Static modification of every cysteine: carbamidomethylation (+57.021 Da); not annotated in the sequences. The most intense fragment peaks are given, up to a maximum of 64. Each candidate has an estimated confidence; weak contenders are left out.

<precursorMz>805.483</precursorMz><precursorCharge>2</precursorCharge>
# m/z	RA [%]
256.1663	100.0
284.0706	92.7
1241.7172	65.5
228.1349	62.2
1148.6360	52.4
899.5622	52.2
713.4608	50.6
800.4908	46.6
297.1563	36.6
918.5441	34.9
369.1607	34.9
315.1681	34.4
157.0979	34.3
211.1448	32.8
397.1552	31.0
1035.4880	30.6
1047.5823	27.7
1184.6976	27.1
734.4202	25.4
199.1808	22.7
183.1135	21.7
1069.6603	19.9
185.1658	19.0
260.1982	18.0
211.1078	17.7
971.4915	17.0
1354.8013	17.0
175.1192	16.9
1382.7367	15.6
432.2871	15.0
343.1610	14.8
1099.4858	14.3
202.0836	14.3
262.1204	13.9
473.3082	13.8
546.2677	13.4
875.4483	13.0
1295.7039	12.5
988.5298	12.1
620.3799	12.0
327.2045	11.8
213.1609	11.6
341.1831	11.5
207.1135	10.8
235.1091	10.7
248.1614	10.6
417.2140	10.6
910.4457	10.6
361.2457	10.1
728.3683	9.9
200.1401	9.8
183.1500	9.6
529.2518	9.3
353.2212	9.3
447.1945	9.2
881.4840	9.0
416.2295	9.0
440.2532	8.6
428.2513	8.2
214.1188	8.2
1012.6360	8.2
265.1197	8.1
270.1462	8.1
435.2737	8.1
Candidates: {"GVVLGN(deam)GIVSPALALTK": 0.99}
Chemical formula: C73H128N18O22; Theoretical neutral mass: 1608.9451 Da; Matched intensity: 35%; From protein: Serine carboxypeptidase-like 51 (A0A8R1WHH7); Position in protein: 206-222
Peak identities:
248.1614,y2
361.2457,y3
432.2871,y4
713.4608,y7
800.4908,y8
899.5622,y9
1012.6360,y10
1069.6603,y11
1184.6976,y12
1241.7172,y13
1354.8013,y14
157.0979,b2
256.1663,b3
1047.5823,b12-H2O
343.1610,internal LGN(deam)G
353.2212,internal PALA

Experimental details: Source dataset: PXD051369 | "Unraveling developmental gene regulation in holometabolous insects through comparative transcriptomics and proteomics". The biological material was derived from Bombyx mori. The protease used was trypsin. Spectra were acquired by HCD fragmentation; the instrument was Orbitrap Exploris 480.